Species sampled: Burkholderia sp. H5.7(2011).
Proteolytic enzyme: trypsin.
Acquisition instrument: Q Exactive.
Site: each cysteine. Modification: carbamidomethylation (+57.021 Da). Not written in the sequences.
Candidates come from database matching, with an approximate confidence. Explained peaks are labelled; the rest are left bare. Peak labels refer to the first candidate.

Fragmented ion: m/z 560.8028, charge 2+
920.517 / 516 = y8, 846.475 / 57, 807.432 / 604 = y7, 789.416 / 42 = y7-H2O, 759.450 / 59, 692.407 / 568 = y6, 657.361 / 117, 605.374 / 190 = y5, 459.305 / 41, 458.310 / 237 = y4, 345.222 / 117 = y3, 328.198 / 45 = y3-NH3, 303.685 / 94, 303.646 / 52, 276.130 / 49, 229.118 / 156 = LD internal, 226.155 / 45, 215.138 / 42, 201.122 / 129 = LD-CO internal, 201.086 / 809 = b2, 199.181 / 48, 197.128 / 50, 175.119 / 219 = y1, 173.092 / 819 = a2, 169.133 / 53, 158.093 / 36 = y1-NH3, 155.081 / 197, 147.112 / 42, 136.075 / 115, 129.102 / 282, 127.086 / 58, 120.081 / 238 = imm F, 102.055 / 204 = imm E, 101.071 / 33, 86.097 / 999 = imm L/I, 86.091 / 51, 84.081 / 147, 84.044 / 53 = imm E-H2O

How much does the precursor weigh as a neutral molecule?
Applying (m/z − 1.00728) × 2 yields 1119.591 Da.

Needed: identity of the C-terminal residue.
Arginine, symbol R.

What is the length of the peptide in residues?
The peptide is 10 residues long.

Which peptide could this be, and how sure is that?
AELDSFIVAR - 99%

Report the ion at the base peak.
m/z 86.097: imm L/I, the immonium ion of leucine or isoleucine.

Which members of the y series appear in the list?
y1, y3, y4, y5, y6, y7 and y8.

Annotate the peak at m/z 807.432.
mz=807.432; ion=y7; description=the last 7 residues (DSFIVAR), charge 1+

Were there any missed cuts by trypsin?
Missed cleavages: none.